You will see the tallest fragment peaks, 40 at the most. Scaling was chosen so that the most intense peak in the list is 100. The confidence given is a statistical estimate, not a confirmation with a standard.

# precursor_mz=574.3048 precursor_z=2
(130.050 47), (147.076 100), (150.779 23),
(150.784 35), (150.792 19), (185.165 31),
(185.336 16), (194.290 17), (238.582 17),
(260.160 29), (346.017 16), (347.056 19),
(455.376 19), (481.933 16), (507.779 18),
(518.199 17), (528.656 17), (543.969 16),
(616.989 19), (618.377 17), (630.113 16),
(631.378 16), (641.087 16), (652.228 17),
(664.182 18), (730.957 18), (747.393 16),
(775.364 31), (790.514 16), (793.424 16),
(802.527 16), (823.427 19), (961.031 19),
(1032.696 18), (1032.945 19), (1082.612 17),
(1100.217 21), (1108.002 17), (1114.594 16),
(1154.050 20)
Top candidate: VISSMQELLQ
Match probability: 0.90
PTMs: none; Calculated monoisotopic mass: 1146.5955 Da; Precursor error: -0.4 ppm; Matched intensity: 27%; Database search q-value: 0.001; Protein: Probable bifunctional methylthioribulose-1-phosphate dehydratase/enolase-phosphatase E1 (CHLRE_01g016528v5, A0A2K3E5R9); Location: 491-500; Stretches of unproven order: V1-E7
Fragment annotation: 147.076 -> y1 | 260.160 -> y2 | 775.364 -> b7 | 130.050 -> y1-17 | 185.165 -> a2

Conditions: Sample species: Chlamydomonas reinhardtii. Sample details: material: soluble secretome of mating gametes; extract: SDS-PAGE gel slice, tryptic digest. Cleavage enzyme: trypsin. Source instrument: Orbitrap Fusion.